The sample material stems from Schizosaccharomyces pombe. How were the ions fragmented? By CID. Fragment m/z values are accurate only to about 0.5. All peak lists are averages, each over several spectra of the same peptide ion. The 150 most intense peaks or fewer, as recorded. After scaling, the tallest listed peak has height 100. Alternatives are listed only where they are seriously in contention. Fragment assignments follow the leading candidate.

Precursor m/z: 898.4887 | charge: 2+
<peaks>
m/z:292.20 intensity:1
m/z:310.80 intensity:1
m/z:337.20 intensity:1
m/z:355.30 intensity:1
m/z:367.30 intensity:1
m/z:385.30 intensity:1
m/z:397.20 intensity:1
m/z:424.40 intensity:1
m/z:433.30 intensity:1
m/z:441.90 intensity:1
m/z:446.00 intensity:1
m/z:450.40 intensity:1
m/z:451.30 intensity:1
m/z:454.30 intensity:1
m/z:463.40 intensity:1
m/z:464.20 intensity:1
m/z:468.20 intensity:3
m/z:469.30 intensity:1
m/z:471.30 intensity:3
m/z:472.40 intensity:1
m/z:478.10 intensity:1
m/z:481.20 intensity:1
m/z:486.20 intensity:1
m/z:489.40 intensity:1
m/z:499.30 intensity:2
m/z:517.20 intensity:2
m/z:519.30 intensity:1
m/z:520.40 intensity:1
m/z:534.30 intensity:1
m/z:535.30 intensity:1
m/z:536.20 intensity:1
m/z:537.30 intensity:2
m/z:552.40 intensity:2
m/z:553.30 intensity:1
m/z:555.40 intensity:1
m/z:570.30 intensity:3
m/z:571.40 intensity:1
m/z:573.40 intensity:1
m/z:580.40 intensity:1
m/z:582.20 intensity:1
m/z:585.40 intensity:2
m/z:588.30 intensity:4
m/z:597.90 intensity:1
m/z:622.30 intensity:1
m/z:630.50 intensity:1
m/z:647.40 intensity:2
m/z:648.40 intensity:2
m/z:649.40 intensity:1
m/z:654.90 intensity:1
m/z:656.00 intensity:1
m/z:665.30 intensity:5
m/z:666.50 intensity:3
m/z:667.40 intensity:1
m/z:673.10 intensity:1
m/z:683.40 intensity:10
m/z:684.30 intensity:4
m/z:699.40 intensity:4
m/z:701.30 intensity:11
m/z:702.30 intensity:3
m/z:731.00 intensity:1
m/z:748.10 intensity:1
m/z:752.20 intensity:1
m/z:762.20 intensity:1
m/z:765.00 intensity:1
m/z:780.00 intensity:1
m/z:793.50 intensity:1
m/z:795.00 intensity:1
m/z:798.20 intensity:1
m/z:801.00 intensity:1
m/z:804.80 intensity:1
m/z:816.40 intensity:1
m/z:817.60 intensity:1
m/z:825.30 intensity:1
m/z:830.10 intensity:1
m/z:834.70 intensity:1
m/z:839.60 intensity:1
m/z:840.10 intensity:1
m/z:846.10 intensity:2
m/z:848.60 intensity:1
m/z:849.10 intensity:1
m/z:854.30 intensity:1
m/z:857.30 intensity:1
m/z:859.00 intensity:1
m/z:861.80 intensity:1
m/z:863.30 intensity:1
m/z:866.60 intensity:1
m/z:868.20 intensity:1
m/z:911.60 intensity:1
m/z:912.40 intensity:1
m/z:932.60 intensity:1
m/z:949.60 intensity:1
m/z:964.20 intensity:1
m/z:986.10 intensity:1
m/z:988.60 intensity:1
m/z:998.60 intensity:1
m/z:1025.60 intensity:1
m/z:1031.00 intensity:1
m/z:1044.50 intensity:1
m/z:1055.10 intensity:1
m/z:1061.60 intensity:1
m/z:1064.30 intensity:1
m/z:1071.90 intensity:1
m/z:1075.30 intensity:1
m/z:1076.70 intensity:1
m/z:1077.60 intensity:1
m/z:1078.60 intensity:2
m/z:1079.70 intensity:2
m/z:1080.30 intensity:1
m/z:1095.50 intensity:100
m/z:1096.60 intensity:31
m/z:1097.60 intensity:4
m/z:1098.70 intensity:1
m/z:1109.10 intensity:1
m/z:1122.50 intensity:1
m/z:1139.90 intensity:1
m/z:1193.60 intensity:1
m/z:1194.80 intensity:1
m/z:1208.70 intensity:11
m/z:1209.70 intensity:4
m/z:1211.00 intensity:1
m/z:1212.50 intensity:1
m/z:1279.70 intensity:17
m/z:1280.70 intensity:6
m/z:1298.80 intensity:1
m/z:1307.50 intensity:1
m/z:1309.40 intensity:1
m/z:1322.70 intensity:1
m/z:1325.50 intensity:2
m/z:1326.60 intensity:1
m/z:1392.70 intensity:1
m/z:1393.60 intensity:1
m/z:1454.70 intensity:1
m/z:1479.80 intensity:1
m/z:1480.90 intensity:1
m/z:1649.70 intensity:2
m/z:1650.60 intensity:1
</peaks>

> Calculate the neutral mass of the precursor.
1794.963 Da [(m/z − 1.00728) × 2].

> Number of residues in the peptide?
It contains 16 residues.

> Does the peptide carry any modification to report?
The answer is no.

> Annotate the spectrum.
471.30 is y4; 699.40 is y6 +NN; 1095.50 is y9 +PLW; 1208.70 is y10 +I; 1279.70 is y11 +A; 588.30 is b6; 701.30 is b7 +I; 1097.60 is b10 +PLW; 1325.50 is b12 +NN; 570.30 is b6-18; 683.40 is b7-18; 472.40 is y4 isotope; 571.40 is b6-18 isotope; 702.30 is b7 isotope; 1096.60 is y9 isotope; 1098.70 is b10 isotope; 1209.70 is y10 isotope; 1280.70 is y11 isotope; 1326.60 is b12 isotope

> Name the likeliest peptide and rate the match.
TSQSIAIPLWNNPNLK - confident

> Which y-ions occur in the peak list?
y4, y6, y9, y10 and y11.

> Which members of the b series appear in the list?
b6, b7, b10 and b12.